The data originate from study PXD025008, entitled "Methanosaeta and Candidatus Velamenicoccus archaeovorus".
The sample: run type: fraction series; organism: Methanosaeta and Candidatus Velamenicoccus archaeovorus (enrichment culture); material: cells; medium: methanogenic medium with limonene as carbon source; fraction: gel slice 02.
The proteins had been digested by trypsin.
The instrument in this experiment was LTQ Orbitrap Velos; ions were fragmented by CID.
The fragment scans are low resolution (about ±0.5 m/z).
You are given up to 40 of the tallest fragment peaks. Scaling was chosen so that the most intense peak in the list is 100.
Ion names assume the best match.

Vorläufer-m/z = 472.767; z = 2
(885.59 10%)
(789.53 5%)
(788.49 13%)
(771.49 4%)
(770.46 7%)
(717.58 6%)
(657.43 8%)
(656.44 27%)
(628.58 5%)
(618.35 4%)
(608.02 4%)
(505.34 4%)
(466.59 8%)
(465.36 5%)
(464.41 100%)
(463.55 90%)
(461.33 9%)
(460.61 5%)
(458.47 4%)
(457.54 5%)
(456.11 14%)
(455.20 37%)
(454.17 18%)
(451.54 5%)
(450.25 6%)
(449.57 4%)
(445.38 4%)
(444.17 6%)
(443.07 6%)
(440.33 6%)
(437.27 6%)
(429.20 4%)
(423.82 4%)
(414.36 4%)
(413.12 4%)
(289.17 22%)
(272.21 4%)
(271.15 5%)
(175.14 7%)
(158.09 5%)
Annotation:
158.09: y1-NH3
175.14: y1
271.15: y3-H2O
289.17: y3
440.33: b4
463.55: prec-H2O 2+
505.34: y5
618.35: y6
656.44: b6
657.43: b6 isotope
788.49: y8
789.53: y8 isotope
Shortlist:
- RAVLSEGGR 99%
Modifications: none
Elemental formula: C38H69N15O13
Calculated mass: 943.5199 Da
Cleavages seen: 5 of 8
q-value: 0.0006
Neutral mass: 943.519 Da